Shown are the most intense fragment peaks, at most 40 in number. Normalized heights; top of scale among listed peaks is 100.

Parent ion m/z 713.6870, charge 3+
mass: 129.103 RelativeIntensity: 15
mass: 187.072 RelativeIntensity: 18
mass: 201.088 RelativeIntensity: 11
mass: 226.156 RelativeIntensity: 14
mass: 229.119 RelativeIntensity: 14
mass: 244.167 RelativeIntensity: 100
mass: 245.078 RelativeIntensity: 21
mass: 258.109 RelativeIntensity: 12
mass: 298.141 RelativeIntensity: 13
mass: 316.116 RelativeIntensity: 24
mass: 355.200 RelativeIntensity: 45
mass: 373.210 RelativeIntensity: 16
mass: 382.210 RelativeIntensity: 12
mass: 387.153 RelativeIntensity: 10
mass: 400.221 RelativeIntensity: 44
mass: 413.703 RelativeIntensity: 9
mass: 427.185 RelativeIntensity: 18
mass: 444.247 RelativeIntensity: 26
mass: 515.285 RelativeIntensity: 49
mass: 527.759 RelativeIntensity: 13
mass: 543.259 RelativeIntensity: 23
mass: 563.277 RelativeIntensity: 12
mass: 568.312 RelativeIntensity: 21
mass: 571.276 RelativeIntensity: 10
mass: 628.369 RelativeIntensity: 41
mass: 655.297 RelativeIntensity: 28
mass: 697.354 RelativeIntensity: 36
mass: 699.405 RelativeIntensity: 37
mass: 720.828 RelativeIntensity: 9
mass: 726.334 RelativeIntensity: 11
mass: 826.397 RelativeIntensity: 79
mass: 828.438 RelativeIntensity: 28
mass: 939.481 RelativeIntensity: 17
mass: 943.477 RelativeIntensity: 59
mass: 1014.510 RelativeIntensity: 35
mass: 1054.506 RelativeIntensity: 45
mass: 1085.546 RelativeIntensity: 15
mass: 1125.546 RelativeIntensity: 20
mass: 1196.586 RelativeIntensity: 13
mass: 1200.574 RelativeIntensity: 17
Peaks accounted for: 244.17 y2 | 373.21 y3 | 444.25 y4 | 515.29 y5 | 628.37 y6 | 699.41 y7 | 943.48 y9 | 1014.51 y10 | 1085.55 y11 | 1200.57 y12 | 400.22 b4 | 568.31 b6 | 697.35 b7 | 826.40 b8 | 413.70 b8(2+) | 939.48 b9 | 1054.51 b10 | 527.76 b10(2+) | 1125.55 b11 | 563.28 b11(2+) | 1196.59 b12 | 720.83 b14(2+) | 129.10 y1-18 | 226.16 y2-18 | 355.20 y3-18 | 382.21 b4-18 | 187.07 internal-DA | 201.09 internal-AE | 229.12 internal-LD | 245.08 internal-DE | 258.11 internal-DAA | 298.14 internal-AEP | 316.12 internal-ADE | 387.15 internal-AADE | 427.19 internal-EPAE | 655.30 internal-PAEELD
Top hit: KAAEPAEELDAADEALAAEPK, probability 99%
Mods: none; Formula: C91H147N23O36; Calculated monoisotopic mass: 2138.0379 Da; Matched intensity: 93%; From protein: Elongation factor 1-gamma (eEF1gamma, Q9NJH0); Residues: 251-271; Taxon: Drosophila melanogaster

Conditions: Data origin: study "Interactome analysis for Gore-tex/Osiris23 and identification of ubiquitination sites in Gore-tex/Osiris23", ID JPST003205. Sample from Drosophila melanogaster. Sample conditions: strain: Schneider 2 (S2) cells; material: cultured cells; medium: Sf-900II serum-free medium. Proteins were subjected to digestion with trypsin.